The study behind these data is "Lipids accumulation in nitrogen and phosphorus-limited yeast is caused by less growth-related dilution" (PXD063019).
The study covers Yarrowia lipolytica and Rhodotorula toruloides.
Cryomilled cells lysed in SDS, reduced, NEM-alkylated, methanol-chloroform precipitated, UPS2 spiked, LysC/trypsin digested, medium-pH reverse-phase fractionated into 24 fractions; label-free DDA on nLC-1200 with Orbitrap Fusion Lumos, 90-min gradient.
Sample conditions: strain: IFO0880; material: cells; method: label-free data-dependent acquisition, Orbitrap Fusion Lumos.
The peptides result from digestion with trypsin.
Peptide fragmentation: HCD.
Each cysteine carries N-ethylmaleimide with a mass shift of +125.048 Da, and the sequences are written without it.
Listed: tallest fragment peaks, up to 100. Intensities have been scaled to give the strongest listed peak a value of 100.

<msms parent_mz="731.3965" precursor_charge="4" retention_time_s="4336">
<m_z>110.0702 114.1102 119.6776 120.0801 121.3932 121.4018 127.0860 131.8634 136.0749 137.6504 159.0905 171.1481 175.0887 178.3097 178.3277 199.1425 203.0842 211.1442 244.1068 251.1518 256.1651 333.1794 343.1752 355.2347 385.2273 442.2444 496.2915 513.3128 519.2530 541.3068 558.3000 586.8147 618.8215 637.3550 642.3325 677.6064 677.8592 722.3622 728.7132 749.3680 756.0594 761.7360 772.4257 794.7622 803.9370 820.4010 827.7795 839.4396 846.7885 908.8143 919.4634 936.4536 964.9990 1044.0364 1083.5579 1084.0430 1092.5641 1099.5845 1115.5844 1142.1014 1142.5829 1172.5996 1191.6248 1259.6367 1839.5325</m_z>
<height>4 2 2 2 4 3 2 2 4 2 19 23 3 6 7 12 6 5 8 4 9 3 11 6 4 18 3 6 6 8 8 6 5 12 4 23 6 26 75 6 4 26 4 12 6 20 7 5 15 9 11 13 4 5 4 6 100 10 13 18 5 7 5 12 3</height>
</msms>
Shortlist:
* VVWGVVVPSANHATVIGHGAQALQDLQR | 90%
Modifications: none
Formula: C130H208N40O37
Theoretical neutral mass: 2921.5624 Da
Mass error: -1.9 ppm
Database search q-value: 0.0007
Neutral mass: 2921.557 Da
Annotation: 110.0702 = Imm-H, 159.0905 = Imm-W, 171.1481 = a2, 199.1425 = b2, 244.1068 = int(WG), 256.1651 = int(GVV), 343.1752 = int(VWG), 355.2347 = int(GVVV), 385.2273 = b3, 442.2444 = b4, 541.3068 = b5, 618.8215 = y11++, 728.7132 = y21+++, 761.7360 = y22+++, 772.4257 = y6, 794.7622 = y23+++, 803.9370 = y15++, 827.7795 = y24+++, 839.4396 = y16++, 846.7885 = y25+++, 908.8143 = y26+++, 964.9990 = y18++, 1044.0364 = y20++, 1083.5579 = y21-H2O++, 1084.0430 = y21-NH3++, 1092.5641 = y21++, 1099.5845 = y10, 1142.1014 = y22++, 1191.6248 = y23++